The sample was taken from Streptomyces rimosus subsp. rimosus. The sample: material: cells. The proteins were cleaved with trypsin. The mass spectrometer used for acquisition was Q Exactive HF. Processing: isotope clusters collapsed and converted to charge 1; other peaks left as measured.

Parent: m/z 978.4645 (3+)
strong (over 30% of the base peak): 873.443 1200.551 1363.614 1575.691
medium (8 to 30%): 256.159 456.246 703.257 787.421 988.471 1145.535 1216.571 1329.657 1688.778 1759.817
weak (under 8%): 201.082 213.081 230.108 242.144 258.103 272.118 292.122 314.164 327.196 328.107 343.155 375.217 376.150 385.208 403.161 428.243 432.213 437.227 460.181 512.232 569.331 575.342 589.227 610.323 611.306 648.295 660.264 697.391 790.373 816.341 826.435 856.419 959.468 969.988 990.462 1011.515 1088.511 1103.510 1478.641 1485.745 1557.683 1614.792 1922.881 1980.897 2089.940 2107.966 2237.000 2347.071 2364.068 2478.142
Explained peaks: {"y5": 648.295, "y7 +PK": 873.443, "y7++": 437.227, "y8 +D": 988.471, "y10 +PD": 1200.551, "y11 +Y": 1363.614, "y12 +D": 1478.641, "y13 +P": 1575.691, "y14 +L": 1688.778, "y15 +A": 1759.817, "y16 +Y": 1922.881, "y17++ +G": 990.462, "y18 +Q": 2107.966, "y19 +E": 2237.000, "y21 +LQ": 2478.142, "b5": 456.246, "b6 +L": 569.331, "b7 +Q": 697.391, "b8 +E": 826.435, "b10 +QG": 1011.515, "y7-NH3": 856.419, "y13-H2O": 1557.683, "y18-H2O": 2089.940, "y20-H2O": 2347.071, "int PDY": 376.150, "int AIAE": 385.208, "int PDYPDD": 703.257}
Likeliest peptide: AAIAELQEQGYALPDYPDDPKTDQER (very strong, 99%)
Modified residues: none | Formula: C127H193N33O47 | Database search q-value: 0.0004 | From protein: Isocitrate dehydrogenase [NADP] (icd2, A0ABY3ZAJ5) | Position in protein: 95-120 | Taxon: Streptomyces rimosus | Order not fixed by the main ion series: A1-E5, P17-D18, P20-K21, T22-R26